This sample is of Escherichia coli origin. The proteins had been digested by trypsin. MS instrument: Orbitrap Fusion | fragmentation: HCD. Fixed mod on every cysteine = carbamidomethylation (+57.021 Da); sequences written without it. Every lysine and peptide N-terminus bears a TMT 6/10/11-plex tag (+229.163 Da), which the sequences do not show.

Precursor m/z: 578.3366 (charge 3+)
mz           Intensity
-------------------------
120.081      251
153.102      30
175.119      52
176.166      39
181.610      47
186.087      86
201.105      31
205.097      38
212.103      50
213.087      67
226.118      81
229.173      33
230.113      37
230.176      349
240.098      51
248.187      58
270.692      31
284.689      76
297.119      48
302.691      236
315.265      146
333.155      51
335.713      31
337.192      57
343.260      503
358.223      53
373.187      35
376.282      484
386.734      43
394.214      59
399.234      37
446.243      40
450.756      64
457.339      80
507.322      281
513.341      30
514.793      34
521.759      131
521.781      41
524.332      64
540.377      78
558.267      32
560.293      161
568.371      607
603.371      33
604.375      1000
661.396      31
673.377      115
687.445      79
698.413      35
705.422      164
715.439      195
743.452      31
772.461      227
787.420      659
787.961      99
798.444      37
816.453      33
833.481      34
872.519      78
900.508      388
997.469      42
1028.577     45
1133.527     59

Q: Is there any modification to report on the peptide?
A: Modifications to report: none.

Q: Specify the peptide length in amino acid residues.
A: Its length is 11 residues.

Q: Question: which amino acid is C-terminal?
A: K (lysine).

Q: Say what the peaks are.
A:
120.081  immonium F
186.087  internal GQ
205.097  internal FG
212.103  internal QT-H2O
226.118  internal PQ
230.113  internal QT
302.691  y3²⁺
315.265  a1
343.260  b1
376.282  y1
507.322  y2
540.377  a3
568.371  b3
604.375  y3
687.445  a4
698.413  b4-NH3
705.422  y4
715.439  b4
772.461  b5
816.453  y5-NH3
833.481  y5
1028.577  b7

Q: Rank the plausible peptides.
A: IPQFGQQTPMK 0.99

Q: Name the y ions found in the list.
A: y1, y2, y3, y4 and y5.

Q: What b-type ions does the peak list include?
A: b1, b3, b4, b5 and b7.

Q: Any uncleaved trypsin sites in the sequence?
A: No missed cleavages.

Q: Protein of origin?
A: Uncharacterized oxidoreductase YghA (yghA, P0AG85), residues 247 to 257.